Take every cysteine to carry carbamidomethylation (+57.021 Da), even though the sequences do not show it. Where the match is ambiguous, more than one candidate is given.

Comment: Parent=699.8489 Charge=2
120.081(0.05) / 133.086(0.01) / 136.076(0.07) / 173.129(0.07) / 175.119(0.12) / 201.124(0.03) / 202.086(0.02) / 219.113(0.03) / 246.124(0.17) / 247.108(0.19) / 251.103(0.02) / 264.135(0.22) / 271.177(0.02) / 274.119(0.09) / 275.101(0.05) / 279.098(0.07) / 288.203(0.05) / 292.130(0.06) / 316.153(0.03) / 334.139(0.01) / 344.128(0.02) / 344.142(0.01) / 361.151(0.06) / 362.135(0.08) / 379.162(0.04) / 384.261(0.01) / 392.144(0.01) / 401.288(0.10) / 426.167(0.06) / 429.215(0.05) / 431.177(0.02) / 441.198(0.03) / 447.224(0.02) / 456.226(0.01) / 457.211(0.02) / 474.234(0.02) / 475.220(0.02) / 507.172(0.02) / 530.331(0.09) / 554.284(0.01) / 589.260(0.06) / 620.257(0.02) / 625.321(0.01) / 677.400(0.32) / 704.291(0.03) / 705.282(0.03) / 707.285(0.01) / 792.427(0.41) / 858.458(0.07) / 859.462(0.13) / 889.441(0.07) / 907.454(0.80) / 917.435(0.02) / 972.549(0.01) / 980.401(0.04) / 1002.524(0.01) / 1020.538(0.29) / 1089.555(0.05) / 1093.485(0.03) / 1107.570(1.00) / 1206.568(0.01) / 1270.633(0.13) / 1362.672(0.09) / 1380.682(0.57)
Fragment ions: 120.081 is imm. F, 136.076 is imm. Y, 173.129 is SL-CO internal, 175.119 is y1, 201.124 is SL internal, 251.103 is YS internal, 264.135 is a2, 271.177 is y2-NH3, 274.119 is b2-H2O, 275.101 is b2-NH3, 288.203 is y2, 292.130 is b2, 316.153 is SLD internal, 361.151 is b3-H2O, 362.135 is b3-NH3, 379.162 is b3, 384.261 is y3-NH3, 392.144 is DFE internal, 401.288 is y3, 431.177 is SLDD internal, 474.234 is b4-H2O, 475.220 is b4-NH3, 507.172 is DDFE internal, 530.331 is y4, 554.284 is y9^2+, 589.260 is b5-H2O, 677.400 is y5, 704.291 is b6-H2O, 792.427 is y6, 889.441 is y7-H2O, 907.454 is y7, 980.401 is b8-H2O, 1002.524 is y8-H2O, 1020.538 is y8, 1089.555 is y9-H2O, 1093.485 is b9-H2O, 1107.570 is y9, 1206.568 is b10-H2O, 1270.633 is y10
Peptide call: QYSLDDFELIR
P(correct): 0.99
Close rivals: none found
PTMs: none | Theoretical neutral mass: 1397.6827 Da | Mass error: +0.4 ppm | Share of listed intensity explained: 73% | Bond coverage: 10 of 10 | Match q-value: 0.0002 | Residues the ladder does not order: none

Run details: The study covers Spodoptera frugiperda and Trichoplusia ni. Conditions of this sample: strain: High Five; material: cells; extract: tryptic peptides, high pH reversed-phase prefractionated; method: MaxQuant Andromeda peak list, HCD FTMS. Protein cleavage by trypsin. Processing: isotope clusters collapsed and converted to charge 1; other peaks left as measured.